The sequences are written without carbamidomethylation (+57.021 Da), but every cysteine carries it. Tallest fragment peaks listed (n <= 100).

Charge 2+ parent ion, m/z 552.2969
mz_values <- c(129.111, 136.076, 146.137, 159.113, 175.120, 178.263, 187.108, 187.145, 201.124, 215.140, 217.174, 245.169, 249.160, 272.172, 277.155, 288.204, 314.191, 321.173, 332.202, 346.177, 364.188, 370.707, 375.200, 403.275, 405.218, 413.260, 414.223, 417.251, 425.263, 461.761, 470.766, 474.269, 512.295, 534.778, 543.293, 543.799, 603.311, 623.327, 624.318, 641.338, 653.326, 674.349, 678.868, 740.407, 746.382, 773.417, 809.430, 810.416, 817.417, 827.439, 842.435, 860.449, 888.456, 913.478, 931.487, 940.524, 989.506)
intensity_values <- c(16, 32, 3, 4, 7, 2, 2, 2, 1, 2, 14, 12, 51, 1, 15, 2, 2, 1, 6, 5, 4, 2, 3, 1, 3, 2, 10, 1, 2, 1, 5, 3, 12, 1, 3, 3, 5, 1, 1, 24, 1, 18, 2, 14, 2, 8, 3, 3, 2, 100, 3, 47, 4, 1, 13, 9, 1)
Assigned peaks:
y1 +R	175.12
y2 +I	288.20
y3 +H	425.26
y4 +S	512.30
y5 +E	641.34
y5^2	321.17
y6 +V	740.41
y6^2	370.71
y7 +S	827.44
y7^2	414.22
y8 +L	940.52
y8^2	470.77
b2 +YL	277.16
b3 +S	364.19
y5-H2O	623.33
y5-NH3	624.32
y7-H2O	809.43
y7-NH3	810.42
y7-H2O^2	405.22
y8-H2O^2	461.76
b3-H2O	346.18
a2	249.16
precursor-H2O^2	543.29
SV-CO internal	159.11
SV internal	187.11
LS internal	201.12
Imm-Y	136.08
precursor-H2O^2 13C	543.80
Best match: YLSVESHIR (0.99)
Modified residues: none
Chemical formula: C49H78N14O15
Monoisotopic mass: 1102.5771 Da
Share of listed intensity explained: 65%
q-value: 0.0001
Protein: Vitamin B12-dependent ribonucleotide reductase (nrd, Q2K9D8)
Organism: Rhizobium etli
Precursor neutral mass: 1102.579 Da
Order not shown by the fragments: none

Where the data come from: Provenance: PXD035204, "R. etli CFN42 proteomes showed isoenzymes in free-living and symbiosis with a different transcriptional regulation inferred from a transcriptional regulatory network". This sample is of Rhizobium etli CFN 42 origin. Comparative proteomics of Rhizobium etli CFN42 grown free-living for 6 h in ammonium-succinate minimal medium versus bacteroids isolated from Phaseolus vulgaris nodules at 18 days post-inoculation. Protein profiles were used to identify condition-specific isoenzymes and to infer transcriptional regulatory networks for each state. Sample details: strain: CFN42; material: free-living cells; setting: free-living culture; time: 6 h growth; medium: minimal medium with ammonium chloride and succinate. Proteolytic enzyme: trypsin. Fragmentation: HCD; instrument: LTQ.